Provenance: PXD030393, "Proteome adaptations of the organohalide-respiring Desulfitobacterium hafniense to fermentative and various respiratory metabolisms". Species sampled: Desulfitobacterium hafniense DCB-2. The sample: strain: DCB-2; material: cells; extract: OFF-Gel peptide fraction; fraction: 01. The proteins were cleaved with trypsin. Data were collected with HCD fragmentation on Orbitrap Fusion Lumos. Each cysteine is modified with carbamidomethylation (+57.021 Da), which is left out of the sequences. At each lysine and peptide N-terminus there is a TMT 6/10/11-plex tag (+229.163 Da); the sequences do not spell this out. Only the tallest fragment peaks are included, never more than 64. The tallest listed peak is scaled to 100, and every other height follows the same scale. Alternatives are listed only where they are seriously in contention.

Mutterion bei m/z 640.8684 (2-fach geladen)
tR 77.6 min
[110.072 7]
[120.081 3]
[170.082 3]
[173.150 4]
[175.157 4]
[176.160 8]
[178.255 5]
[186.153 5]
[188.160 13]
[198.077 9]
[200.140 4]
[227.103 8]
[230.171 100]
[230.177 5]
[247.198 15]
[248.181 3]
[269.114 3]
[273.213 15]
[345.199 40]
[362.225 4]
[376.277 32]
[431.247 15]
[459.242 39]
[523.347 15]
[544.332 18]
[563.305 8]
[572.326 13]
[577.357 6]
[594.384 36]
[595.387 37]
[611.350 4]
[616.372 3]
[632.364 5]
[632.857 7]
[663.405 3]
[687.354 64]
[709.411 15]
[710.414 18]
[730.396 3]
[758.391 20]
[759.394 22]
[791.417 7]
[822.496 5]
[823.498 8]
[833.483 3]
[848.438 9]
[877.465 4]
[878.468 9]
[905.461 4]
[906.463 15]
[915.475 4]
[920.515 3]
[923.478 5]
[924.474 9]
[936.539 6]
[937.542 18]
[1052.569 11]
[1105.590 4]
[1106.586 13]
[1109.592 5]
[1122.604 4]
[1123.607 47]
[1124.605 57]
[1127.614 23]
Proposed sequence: DNIDAFK
Probability: 0.99
Next best: none close
Chemical formula: C52[13C]8H95N11[15N]2O17 | Mass error: +3.5 ppm | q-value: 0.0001 | Measured neutral mass: 1279.722 Da | Residues the ladder does not order: none
Assignments:
[110.072 7] [?]
[120.081 3] [F immonium]
[170.082 3] [?]
[173.150 4] [?]
[175.157 4] [?]
[176.160 8] [?]
[178.255 5] [?]
[186.153 5] [?]
[188.160 13] [?]
[198.077 9] [?]
[200.140 4] [?]
[227.103 8] [?]
[230.171 100] [intact tag]
[230.177 5] [?]
[247.198 15] [?]
[248.181 3] [?]
[269.114 3] [?]
[273.213 15] [?]
[345.199 40] [b1]
[362.225 4] [?]
[376.277 32] [y1]
[431.247 15] [a2]
[459.242 39] [b2]
[523.347 15] [y2]
[544.332 18] [a3]
[563.305 8] [?]
[572.326 13] [b3]
[577.357 6] [y3-17]
[594.384 36] [y3]
[595.387 37] [?]
[611.350 4] [?]
[616.372 3] [?]
[632.364 5] [?]
[632.857 7] [?]
[663.405 3] [?]
[687.354 64] [b4]
[709.411 15] [y4]
[710.414 18] [?]
[730.396 3] [a5]
[758.391 20] [b5]
[759.394 22] [?]
[791.417 7] [?]
[822.496 5] [y5]
[823.498 8] [?]
[833.483 3] [?]
[848.438 9] [?]
[877.465 4] [a6]
[878.468 9] [?]
[905.461 4] [b6]
[906.463 15] [?]
[915.475 4] [?]
[920.515 3] [?]
[923.478 5] [?]
[924.474 9] [?]
[936.539 6] [y6]
[937.542 18] [?]
[1052.569 11] [?]
[1105.590 4] [?]
[1106.586 13] [?]
[1109.592 5] [?]
[1122.604 4] [?]
[1123.607 47] [?]
[1124.605 57] [?]
[1127.614 23] [?]